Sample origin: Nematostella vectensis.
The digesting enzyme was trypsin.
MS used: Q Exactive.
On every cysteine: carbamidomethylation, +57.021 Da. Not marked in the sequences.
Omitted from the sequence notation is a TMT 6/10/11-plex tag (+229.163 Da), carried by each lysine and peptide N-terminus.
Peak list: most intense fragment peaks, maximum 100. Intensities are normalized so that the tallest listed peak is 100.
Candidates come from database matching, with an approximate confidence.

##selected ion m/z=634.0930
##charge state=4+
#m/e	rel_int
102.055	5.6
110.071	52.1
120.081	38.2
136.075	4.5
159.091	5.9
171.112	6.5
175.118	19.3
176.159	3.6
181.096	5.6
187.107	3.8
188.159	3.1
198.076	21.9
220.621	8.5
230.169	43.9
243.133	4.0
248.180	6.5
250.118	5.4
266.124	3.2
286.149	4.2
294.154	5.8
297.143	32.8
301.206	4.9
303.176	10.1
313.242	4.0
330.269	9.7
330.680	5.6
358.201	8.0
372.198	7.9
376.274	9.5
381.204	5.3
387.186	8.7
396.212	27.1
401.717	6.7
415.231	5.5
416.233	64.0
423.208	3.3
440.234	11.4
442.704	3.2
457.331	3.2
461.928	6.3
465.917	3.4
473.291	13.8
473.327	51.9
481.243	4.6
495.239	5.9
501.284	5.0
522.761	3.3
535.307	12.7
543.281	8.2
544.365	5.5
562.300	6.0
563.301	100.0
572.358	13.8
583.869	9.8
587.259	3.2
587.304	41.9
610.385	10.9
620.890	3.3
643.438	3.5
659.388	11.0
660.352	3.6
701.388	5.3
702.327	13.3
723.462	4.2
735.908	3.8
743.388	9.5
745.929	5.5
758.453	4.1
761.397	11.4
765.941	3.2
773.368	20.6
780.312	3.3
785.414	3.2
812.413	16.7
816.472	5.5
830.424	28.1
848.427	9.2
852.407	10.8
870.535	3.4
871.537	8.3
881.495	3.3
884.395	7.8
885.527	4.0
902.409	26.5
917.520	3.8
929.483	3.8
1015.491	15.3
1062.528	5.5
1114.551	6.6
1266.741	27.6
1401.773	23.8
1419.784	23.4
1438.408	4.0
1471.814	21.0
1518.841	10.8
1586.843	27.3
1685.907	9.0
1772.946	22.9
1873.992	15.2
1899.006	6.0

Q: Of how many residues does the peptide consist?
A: 18 amino acid residues.

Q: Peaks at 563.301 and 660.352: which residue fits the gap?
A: Gap 97.051: proline (P), residue mass 97.053.

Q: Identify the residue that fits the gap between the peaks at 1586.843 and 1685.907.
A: It works out to 99.064, which fits valine (V) (residue mass 99.068).

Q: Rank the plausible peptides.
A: ADFPTSVDKVLEADFHQR, 99%

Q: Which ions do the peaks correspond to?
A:
Imm-E	102.055
Imm-H	110.071
Imm-F	120.081
y1	175.118
internal SV	187.107
y3^2	220.621
tag ion	230.169
internal LE	243.133
internal HQ	266.124
y2-NH3	286.149
y4^2	294.154
b1	301.206
y2	303.176
y6^2	387.186
b2	416.233
y3-NH3	423.208
y3	440.234
y7-H2O^2	442.704
internal KV	457.331
internal DK	473.291
a3	535.307
b3	563.301
internal VDK	572.358
y4	587.304
internal SVDK	659.388
b4	660.352
b9-H2O^2	701.388
y5	702.327
b5-H2O	743.388
b5	761.397
y6	773.368
y11-NH3^2	785.414
b11^2	816.472
b6-H2O	830.424
b6	848.427
y7-H2O	884.395
y7	902.409
b7-H2O	929.483
y8	1015.491
b8	1062.528
y9	1114.551
b9-H2O	1401.773
b9	1419.784
y10	1471.814
b10	1518.841
y11	1586.843
y12	1685.907
y13	1772.946
y14	1873.992

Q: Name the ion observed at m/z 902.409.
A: Peak at m/z 902.409, assigned y7: the last 7 residues (EADFHQR), charge 1+.